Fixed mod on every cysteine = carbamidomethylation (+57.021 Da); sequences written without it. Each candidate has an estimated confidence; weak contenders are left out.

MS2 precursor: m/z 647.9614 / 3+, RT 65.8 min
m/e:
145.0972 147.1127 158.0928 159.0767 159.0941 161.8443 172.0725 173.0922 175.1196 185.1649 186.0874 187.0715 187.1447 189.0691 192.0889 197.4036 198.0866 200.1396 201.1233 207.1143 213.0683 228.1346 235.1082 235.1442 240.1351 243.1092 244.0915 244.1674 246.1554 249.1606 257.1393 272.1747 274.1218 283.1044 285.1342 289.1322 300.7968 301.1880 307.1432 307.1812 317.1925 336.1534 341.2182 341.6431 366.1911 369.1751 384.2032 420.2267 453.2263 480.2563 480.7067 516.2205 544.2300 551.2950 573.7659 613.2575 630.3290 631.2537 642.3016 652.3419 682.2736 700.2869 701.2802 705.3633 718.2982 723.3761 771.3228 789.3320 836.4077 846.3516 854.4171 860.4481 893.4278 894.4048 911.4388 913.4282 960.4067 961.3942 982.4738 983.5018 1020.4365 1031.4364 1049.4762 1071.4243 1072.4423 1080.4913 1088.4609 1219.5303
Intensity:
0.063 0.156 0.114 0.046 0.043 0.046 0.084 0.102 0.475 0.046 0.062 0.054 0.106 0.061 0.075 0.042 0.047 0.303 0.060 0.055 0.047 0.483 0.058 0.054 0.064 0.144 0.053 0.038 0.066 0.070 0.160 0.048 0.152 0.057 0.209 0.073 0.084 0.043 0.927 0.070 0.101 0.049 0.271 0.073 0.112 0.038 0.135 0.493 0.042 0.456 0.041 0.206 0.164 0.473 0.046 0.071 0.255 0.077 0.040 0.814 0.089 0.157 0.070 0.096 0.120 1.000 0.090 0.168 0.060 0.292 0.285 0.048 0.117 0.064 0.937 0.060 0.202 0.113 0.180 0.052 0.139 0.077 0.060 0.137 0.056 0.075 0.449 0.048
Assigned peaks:
175.1196 → y(1)
246.1554 → y(2)
317.1925 → y(3)
480.2563 → y(4)
551.2950 → y(5)
652.3419 → y(6)
723.3761 → y(7)
854.4171 → y(8)
911.4388 → y(9)
982.4738 → y(10)
285.1342 → b(2)
384.2032 → b(3)
544.2300 → b(4)
718.2982 → b(6)
789.3320 → b(7)
846.3516 → b(8)
960.4067 → b(9)
480.7067 → b(9)^2+
1031.4364 → b(10)
516.2205 → b(10)^2+
1088.4609 → b(11)
158.0928 → y(1)-17
705.3633 → y(7)-18
836.4077 → y(8)-18
893.4278 → y(9)-18
894.4048 → y(9)-17
366.1911 → b(3)-18
613.2575 → b(5)-18
700.2869 → b(6)-18
771.3228 → b(7)-18
1071.4243 → b(11)-17
257.1393 → a(2)
145.0972 → AT-28 internal
159.0767 → SA internal
172.0725 → GN internal
173.0922 → AT internal
186.0874 → NA internal
189.0691 → GM internal
207.1143 → AY-28 internal
235.1082 → AY internal
243.1092 → AGN internal
336.1534 → TAY internal
Likeliest peptide: HFVCSSAGNAGMATAYAAR (near certain, 99%)
PTMs: only the fixed ones | Precursor error: +0.1 ppm | Explained intensity: 62% | Bonds covered: 16 of 18 | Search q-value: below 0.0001 | Protein match: Isoform 2 of L-serine dehydratase/L-threonine deaminase (Sds, P09367-2) | Order not fixed by the main ion series: H1-F2

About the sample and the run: Sample origin: Rattus norvegicus. Protease: trypsin. Fragmentation by HCD; spectra measured on Q Exactive.